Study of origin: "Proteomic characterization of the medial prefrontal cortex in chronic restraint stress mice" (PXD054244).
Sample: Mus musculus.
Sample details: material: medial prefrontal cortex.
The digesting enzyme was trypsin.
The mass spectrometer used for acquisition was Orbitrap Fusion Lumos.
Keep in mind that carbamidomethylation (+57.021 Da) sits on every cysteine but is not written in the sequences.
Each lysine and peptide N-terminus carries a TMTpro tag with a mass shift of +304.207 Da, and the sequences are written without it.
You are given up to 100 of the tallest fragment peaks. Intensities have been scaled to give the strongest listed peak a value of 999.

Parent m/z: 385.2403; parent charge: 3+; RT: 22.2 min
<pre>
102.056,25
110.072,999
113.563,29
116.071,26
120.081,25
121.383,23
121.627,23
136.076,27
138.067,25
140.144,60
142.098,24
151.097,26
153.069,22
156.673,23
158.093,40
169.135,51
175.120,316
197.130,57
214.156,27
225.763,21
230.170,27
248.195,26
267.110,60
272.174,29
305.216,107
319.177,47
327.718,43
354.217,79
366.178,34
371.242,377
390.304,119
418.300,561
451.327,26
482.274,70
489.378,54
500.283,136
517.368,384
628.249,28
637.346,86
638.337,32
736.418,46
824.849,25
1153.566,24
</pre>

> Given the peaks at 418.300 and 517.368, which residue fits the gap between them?
A gap of 99.068 fits valine (V), residue mass 99.068.

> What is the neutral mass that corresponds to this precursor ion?
M = (m/z − 1.00728) × 3 = 1152.699 Da.

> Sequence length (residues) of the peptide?
Residue count: 7.

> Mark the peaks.
102.06 Imm-E | 110.07 Imm-H | 158.09 y1-NH3 | 169.14 internal-PV-CO | 175.12 y1 | 197.13 internal-PV | 267.11 internal-HE | 305.22 tag ion | 319.18 y5++ | 327.72 b3++ | 354.22 y3-NH3 | 366.18 internal-VHE | 371.24 y3 | 390.30 a1 | 418.30 b1 | 482.27 y4-H2O | 489.38 a2 | 500.28 y4 | 517.37 b2 | 637.35 y5 | 736.42 y6

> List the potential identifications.
LVHEPVR (very strong)

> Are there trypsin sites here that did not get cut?
No site was missed.